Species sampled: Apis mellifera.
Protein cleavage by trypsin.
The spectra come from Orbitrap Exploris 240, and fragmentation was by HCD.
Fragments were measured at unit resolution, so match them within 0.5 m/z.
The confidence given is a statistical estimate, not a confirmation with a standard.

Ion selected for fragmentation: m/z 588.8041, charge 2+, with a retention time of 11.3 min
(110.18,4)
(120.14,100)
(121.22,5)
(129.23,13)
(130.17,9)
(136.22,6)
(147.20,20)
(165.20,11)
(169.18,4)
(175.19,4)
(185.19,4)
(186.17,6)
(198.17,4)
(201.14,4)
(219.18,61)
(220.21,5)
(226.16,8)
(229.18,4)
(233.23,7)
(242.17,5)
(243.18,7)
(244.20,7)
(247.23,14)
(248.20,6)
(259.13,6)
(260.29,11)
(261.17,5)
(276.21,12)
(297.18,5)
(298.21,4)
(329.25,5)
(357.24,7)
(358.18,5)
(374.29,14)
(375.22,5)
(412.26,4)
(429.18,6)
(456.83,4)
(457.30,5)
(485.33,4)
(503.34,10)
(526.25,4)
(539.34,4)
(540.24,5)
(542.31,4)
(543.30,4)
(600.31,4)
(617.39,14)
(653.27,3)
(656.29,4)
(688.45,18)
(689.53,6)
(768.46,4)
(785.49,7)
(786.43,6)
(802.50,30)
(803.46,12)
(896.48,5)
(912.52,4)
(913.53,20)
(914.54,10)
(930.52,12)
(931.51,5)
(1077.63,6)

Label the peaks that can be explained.
147.20 -> y1 +K; 260.29 -> y2 +L; 374.29 -> y3 +N; 503.34 -> y4 +E; 617.39 -> y5 +N; 688.45 -> y6 +A; 802.50 -> y7 +N; 930.52 -> y8 +Q; 1077.63 -> y9 +F; 539.34 -> y9²⁺; 247.23 -> b2 +VF; 803.46 -> b7; 129.23 -> y1-H2O; 242.17 -> y2-H2O; 243.18 -> y2-NH3; 485.33 -> y4-H2O; 600.31 -> y5-NH3; 912.52 -> y8-H2O; 913.53 -> y8-NH3; 229.18 -> b2-H2O; 542.31 -> b5-H2O; 219.18 -> a2; 120.14 -> imm F; 689.53 -> y6 iso1; 914.54 -> y8-NH3 iso1; 931.51 -> y8 iso1

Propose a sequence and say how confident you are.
{"VFQNANENLK": 0.98}